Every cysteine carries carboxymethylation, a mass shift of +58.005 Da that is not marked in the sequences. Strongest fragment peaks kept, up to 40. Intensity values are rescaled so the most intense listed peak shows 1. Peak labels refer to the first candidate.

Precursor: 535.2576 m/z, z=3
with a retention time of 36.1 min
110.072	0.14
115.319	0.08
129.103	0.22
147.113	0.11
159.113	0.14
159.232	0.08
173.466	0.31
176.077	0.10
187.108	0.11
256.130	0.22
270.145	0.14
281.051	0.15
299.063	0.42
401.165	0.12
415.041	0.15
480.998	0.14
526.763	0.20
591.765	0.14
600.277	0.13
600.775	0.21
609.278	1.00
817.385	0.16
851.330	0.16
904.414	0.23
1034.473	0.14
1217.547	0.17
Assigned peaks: imm H (110.07), y1-H2O (129.10), y1 (147.11), a2 (159.11), b2 (187.11), b3-H2O (256.13), y12-H2O++ (600.28), y12++ (609.28), y8 (817.39), y9 (904.41), y12 (1217.55)
Sequence: VSSLPSESSSGTNHSK - fairly confident
Molecular formula: C64H106N20O28 | Calculated mass: 1602.7485 Da | Error: +1.5 ppm | Share of listed intensity explained: 51% | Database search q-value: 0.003 | From protein: Cyclin-dependent kinase-like 5 (CDKL5, O76039) | Protein's organism: Homo sapiens | Observed mass: 1602.751 Da | Order taken from the database: V1-S2, S3-L4, P5-E7, S9-S15

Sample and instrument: Sample origin: Homo sapiens. Doxycycline-induced BirA-Rho GTPase, 50 uM biotin 16 h, RIPA lysis, streptavidin pulldown, gel stacking band, trypsin digestion, nanoLC 3 h gradient, Orbitrap Fusion HCD, Mascot search. Recorded for this sample: material: immortalized podocytes, streptavidin pulldown; treatment: BioID bait Rac1; genotype: wild type. The enzyme used for digestion was trypsin. Instrument = Orbitrap Fusion.